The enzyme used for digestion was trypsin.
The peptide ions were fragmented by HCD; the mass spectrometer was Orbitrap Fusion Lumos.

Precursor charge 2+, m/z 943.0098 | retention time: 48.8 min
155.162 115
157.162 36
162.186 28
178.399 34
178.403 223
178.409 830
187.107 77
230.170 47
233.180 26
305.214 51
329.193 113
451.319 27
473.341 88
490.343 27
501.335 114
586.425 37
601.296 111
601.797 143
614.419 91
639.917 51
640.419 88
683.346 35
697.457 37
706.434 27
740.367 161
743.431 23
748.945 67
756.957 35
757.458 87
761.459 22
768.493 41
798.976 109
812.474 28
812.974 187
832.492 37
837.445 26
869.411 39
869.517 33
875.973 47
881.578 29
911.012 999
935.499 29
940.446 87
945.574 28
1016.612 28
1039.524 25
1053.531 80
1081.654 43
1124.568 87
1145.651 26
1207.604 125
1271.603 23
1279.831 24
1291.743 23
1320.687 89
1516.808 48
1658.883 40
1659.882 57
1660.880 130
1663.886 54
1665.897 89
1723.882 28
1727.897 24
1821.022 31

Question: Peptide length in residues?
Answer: It contains 16 residues.

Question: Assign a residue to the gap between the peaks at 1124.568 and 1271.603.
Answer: Observed difference: 147.035. Matching residue: methionine (M) with oxidation. Residue mass: 147.035.

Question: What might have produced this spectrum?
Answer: (+304.21)-PVLM(+15.99)ALAEGPGAEGPR - confident

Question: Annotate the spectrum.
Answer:
m/z 911.012: prec-CH4SO^2
m/z 740.367: y8
m/z 1207.604: y13-CH4SO
m/z 501.335: b2
m/z 329.193: y3
m/z 614.419: b3
m/z 1320.687: y14-CH4SO
m/z 473.341: a2
m/z 1124.568: y12
m/z 940.446: y10
m/z 1053.531: y11
m/z 305.214: whole tag
m/z 1081.654: b8-CH4SO
m/z 768.493: b5-CH4SO
m/z 869.411: y9
m/z 586.425: a3
m/z 697.457: b4-CH4SO
m/z 832.492: b5
m/z 683.346: y7
m/z 881.578: b6-CH4SO
m/z 1016.612: b7
m/z 945.574: b6
m/z 1145.651: b8
m/z 1271.603: y13
m/z 761.459: b4

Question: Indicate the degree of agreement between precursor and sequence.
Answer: The error is -2.6 ppm relative to the theoretical m/z of 943.0123.

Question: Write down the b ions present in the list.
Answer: b2, b3, b4, b5, b6, b7 and b8.